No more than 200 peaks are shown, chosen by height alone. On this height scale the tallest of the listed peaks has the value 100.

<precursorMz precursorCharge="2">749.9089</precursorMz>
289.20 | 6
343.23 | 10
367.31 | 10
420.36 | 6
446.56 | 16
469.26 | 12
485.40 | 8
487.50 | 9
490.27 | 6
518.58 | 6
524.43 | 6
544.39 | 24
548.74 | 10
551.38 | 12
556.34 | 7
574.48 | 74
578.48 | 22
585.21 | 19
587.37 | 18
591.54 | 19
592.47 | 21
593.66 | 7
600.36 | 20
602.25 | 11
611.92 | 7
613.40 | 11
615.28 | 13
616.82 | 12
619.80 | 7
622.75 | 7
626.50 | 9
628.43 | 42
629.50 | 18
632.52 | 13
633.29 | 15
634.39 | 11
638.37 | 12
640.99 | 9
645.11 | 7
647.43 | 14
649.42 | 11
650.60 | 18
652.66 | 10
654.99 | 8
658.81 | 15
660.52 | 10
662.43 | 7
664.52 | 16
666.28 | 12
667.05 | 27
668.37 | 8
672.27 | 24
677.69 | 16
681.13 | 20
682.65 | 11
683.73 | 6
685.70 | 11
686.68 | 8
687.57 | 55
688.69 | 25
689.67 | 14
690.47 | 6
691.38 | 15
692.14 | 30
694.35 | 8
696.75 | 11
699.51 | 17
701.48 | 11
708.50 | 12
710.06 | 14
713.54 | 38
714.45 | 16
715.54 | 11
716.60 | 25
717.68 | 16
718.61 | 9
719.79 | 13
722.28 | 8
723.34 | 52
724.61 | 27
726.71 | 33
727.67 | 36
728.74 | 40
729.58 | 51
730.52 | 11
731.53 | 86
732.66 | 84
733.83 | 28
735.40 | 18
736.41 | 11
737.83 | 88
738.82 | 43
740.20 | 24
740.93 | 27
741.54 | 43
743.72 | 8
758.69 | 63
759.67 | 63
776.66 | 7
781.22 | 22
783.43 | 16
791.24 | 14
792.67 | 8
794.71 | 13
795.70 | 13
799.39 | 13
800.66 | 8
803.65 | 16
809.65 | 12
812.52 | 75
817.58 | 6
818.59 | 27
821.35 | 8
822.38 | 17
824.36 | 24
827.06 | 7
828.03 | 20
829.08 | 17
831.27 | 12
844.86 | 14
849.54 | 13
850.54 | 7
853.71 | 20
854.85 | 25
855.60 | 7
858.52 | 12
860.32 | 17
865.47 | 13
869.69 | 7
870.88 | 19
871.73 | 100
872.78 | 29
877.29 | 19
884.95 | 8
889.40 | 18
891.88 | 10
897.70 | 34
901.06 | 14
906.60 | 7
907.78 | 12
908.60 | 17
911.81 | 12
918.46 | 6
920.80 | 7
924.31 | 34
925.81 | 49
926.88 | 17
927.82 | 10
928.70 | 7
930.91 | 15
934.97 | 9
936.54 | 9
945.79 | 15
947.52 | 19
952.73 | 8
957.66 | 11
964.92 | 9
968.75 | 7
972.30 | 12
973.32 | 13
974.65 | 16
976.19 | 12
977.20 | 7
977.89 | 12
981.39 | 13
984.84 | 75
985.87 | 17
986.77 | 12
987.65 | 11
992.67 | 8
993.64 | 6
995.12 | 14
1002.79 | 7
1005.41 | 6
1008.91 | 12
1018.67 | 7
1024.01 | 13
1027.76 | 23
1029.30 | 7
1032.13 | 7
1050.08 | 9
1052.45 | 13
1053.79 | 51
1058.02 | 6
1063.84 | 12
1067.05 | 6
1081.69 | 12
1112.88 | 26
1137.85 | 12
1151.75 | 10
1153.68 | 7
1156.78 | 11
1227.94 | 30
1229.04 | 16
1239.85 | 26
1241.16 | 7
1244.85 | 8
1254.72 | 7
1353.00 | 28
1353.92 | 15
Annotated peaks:
574.48 → y5
628.43 → b7
629.50 → b7 isotope
687.57 → y6
688.69 → y6 isotope
758.69 → y7
812.52 → b9
871.73 → y8
872.78 → y8 isotope
925.81 → b10
926.88 → b10 isotope
984.84 → y9
985.87 → y9 isotope
1053.79 → b11
1112.88 → y11
1151.75 → b12-NH3
1227.94 → y12
1229.04 → y12 isotope
1239.85 → b13
Proposed sequence: DGVDGALLALQDALK
P(correct): 0.99
Next best: none in contention
Modifications: none
Formula: C65H111N17O23
Monoisotopic mass: 1497.8039 Da
Precursor mass error: -0.4 ppm
Cleavages seen: 9 of 14
Observed mass: 1497.803 Da

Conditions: Biological source: Selaginella moellendorffii. Conditions of this sample: run type: fraction series; material: green tissue; extract: native protein extract, size exclusion chromatography; fraction: SEC fraction 12. Enzymatic digestion was performed using trypsin. MS/MS acquired on Orbitrap Fusion Lumos. Fragment tolerance: 0.5 m/z.